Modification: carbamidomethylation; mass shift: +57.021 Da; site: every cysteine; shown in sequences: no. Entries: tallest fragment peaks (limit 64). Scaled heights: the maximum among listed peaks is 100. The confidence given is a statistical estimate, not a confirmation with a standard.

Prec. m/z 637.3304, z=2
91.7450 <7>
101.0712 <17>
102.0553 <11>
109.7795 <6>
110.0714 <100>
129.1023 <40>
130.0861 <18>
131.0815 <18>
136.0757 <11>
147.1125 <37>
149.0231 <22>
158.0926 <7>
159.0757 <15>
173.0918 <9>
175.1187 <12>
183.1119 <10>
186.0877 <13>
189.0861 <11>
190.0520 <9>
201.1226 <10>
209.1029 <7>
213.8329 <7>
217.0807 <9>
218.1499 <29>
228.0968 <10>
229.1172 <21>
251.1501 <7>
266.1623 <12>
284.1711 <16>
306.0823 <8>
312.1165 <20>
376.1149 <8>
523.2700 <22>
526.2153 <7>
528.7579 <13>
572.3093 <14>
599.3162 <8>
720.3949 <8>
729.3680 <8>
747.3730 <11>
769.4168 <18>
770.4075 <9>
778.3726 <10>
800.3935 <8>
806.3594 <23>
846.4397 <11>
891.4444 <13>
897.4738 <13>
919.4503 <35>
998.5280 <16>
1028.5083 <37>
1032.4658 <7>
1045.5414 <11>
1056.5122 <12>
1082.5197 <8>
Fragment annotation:
147.1125: y1
218.1499: y2
747.3730: y6
846.4397: y7
1045.5414: y9
523.2700: y9^2+
229.1172: b2
806.3594: b7
919.4503: b8
1056.5122: b9
528.7579: b9^2+
129.1023: y1-H2O
130.0861: y1-NH3
729.3680: y6-H2O
1028.5083: y9-NH3
201.1226: a2
778.3726: a7
209.1029: HA internal
251.1501: LH internal
101.0712: Imm-Q
110.0714: Imm-H
Suggested sequence: LDAQVQELHAK, carrying a sodium ion in place of a proton (+21.982 Da) at an undetermined site
Estimated confidence: probable, 90%
Protein: Myosin-10 (Myh10, Q9JLT0); Location: 1257-1267; Taxon: Rattus norvegicus

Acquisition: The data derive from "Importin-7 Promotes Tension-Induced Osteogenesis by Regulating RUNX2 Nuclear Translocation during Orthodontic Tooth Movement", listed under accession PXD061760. Taxon: Rattus norvegicus. The sample: material: bone marrow mesenchymal stem cells (lysate); pull-down: anti-IPO7 antibody; extract: immunoprecipitate. Peptides were generated by digestion with trypsin. Mass spectrometer: Q Exactive. Processing: isotope clusters collapsed and converted to charge 1; other peaks left as measured.